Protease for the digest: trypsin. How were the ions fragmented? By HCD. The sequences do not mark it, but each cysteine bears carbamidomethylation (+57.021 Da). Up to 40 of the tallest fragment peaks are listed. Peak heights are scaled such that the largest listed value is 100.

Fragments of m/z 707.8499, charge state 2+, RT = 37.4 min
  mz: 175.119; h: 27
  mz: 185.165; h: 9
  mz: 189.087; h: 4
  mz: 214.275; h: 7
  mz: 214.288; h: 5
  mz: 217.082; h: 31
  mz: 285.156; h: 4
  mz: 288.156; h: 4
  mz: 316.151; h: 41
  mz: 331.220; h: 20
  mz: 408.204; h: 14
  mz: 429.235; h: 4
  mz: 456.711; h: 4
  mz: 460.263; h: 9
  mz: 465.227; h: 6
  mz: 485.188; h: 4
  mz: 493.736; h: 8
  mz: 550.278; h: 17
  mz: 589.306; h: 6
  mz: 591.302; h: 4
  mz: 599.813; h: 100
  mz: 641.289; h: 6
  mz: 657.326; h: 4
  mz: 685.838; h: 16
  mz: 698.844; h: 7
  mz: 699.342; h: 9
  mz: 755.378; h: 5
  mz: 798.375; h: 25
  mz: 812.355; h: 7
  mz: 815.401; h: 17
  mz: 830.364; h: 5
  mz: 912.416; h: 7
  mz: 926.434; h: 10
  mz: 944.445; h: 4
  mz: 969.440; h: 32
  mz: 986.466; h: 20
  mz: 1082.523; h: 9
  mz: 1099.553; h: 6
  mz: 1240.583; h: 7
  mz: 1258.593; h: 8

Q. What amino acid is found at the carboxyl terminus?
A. Arginine, written R.

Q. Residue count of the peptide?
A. The peptide is 12 residues long.

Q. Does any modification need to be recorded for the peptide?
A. Negative.

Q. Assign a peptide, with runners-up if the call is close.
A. TDVIGNPEEERR, probability 0.99

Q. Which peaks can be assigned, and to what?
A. 175.119 y1, 331.220 y2, 460.263 y3, 589.306 y4, 815.401 y6, 408.204 y6++, 465.227 y7++, 986.466 y8, 493.736 y8++, 1099.553 y9, 550.278 y9++, 599.813 y10++, 657.326 y11++, 217.082 b2, 316.151 b3, 429.235 b4, 1240.583 b11, 798.375 y6-NH3, 912.416 y7-NH3, 456.711 y7-NH3++, 969.440 y8-NH3, 1082.523 y9-NH3, 591.302 y10-NH3++, 189.087 a2, 288.156 a3, 698.844 precursor-H2O++, 699.342 precursor-NH3++, 285.156 int IGN, 485.188 int PEEE, 641.289 int PEEER